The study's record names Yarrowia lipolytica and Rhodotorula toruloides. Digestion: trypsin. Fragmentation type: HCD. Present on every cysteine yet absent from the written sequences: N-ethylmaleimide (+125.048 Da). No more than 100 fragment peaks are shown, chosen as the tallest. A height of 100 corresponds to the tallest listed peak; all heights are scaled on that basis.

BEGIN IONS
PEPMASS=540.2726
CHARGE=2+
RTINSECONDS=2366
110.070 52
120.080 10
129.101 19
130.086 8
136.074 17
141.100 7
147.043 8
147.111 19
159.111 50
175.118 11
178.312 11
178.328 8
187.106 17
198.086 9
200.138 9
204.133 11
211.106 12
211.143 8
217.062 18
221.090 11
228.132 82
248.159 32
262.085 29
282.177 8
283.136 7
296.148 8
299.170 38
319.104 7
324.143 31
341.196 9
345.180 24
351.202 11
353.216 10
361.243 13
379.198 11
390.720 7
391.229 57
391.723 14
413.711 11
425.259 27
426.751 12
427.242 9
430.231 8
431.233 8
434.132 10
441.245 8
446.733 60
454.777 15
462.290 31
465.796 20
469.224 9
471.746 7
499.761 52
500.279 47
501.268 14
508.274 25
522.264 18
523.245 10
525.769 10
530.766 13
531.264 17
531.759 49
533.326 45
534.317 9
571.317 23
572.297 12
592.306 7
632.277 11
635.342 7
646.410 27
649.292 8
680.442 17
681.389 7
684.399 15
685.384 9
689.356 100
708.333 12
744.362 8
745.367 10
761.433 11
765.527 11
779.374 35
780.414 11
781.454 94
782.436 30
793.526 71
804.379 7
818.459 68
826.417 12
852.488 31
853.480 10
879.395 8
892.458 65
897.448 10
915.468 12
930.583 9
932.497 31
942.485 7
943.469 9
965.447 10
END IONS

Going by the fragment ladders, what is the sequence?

Precursor m/z 540.2726 at 2+ works out to 1078.531 Da neutral mass.

y ions read from the C-terminal end; the starting point is water plus a proton (19.018):
y1 147.111: +128.093 = K
y2 248.159: +101.048 = T
y3 361.243: +113.084 = L/I
y4 462.290: +101.047 = T
y5 533.326: +71.036 = A
y6 646.410: +113.084 = L/I
y7 761.433: +115.023 = D
y8 818.459: +57.026 = G
y9 932.497: +114.038 = N
From the final y ion to the whole peptide (MH+): 147.04 = M(+15.99)

b ions in order from the N-terminus, measured from a proton (1.007):
b2 262.085: +261.078 = a gap that fits M(+15.99) + N (order open)
b3 319.104: +57.019 = G
b4 434.132: +115.028 = D

The matched sequence, M[Oxidation]NGDLATLTK, has a theoretical mass of 1078.533 Da. Telling L from I takes more than these masses.

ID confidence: 99%
Fragment annotation:
  818.459 y8
  531.759 precursor-NH3 2+
  533.326 y5
  248.159 y2
  462.290 y4
  932.497 y9
  262.085 b2
  646.410 y6
  508.274 precursor-CH4SO 2+
  129.101 y1-H2O
  147.111 y1
  531.264 precursor-H2O 2+
  361.243 y3
  915.468 y9-NH3
  761.433 y7
  434.132 b4
  198.086 b2-CH4SO
  130.086 y1-NH3
  319.104 b3